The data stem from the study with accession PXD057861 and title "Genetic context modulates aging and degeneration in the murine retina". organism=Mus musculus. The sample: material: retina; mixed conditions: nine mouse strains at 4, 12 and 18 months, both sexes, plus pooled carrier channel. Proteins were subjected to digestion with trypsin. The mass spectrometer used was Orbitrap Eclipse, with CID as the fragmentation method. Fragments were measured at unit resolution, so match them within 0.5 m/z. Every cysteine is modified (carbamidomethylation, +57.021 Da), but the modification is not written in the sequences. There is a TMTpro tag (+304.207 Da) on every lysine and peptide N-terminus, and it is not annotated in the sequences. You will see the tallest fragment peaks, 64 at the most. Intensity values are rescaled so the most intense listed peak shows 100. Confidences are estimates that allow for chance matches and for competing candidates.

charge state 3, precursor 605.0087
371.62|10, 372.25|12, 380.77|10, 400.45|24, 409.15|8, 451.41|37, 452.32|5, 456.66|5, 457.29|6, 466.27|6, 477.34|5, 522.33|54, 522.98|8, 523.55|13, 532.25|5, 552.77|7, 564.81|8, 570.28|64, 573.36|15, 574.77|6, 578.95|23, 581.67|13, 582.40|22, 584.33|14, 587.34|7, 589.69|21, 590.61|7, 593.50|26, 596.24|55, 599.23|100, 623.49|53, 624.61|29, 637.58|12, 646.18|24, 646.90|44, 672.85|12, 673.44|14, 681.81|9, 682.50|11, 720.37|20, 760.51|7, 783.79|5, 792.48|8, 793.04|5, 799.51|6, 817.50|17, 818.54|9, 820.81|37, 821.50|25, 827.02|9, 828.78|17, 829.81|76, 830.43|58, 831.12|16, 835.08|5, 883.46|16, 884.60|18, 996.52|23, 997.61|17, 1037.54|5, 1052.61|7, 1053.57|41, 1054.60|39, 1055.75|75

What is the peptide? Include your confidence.
1. TAENYLGHTAK | 0.99

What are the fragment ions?
380.77 y4++ | 409.15 y5++ | 451.41 y1+ | 452.32 y1+ isotope | 466.27 y6++ | 477.34 b2+ | 522.33 y2+ | 596.24 b8++ | 599.23 p-H2O+++ | 623.49 y3+ | 672.85 b10-H2O++ | 681.81 b10++ | 720.37 b4+ | 760.51 y4+ | 799.51 y5-H2O+ | 817.50 y5+ | 818.54 y5+ isotope | 883.46 b5+ | 996.52 b6+ | 997.61 b6+ isotope | 1053.57 b7+